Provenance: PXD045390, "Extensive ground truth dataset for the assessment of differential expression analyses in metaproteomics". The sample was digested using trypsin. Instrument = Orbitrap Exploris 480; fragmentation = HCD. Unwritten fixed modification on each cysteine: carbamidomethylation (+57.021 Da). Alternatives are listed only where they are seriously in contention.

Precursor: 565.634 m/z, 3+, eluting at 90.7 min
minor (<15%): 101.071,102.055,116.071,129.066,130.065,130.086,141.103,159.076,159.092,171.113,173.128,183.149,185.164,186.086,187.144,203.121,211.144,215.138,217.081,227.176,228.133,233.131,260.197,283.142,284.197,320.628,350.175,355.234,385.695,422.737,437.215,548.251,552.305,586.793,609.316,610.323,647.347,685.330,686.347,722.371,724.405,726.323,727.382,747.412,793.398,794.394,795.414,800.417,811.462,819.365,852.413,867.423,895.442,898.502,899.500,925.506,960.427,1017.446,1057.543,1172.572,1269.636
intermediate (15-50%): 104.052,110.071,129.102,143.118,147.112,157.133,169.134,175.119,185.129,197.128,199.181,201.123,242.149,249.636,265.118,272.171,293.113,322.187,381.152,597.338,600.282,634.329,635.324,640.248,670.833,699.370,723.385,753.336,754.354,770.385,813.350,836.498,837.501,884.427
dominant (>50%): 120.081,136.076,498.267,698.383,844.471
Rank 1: AGLIAPDEKTFEYIK
Assignment confidence: high, 90%
Modifications: none
Backbone bonds with an ion: 11 of 14
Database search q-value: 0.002
Peak labels: y1 +K = 147.112 | y2 +I = 260.197 | y4 +EY = 552.305 | y5 +F = 699.370 | y6 +T = 800.417 | y8 +EK = 1057.543 | y9 +D = 1172.572 | y9++ = 586.793 | y10 +P = 1269.636 | y10++ = 635.324 | y11++ +A = 670.833 | y12++ +I = 727.382 | b2 +AG = 129.066 | b3 +L = 242.149 | b4 +I = 355.234 | y1-H2O = 129.102 | y1-NH3 = 130.086 | a2 = 101.071 | int(GLI) = 284.197 | immonium E = 102.055 | immonium F = 120.081 | immonium Y = 136.076
Looks chimeric with: M(ox)PLNQVANITVPEPR, charge 3, m/z 565.64; its peaks: y1 = 175.119 | y2 = 272.171 | y4 = 498.267 | y5 = 597.338 | b5 = 600.282 | y6 = 698.383 | b7 = 770.385 | y7 = 811.462 | b8 = 884.427 | y8 = 925.506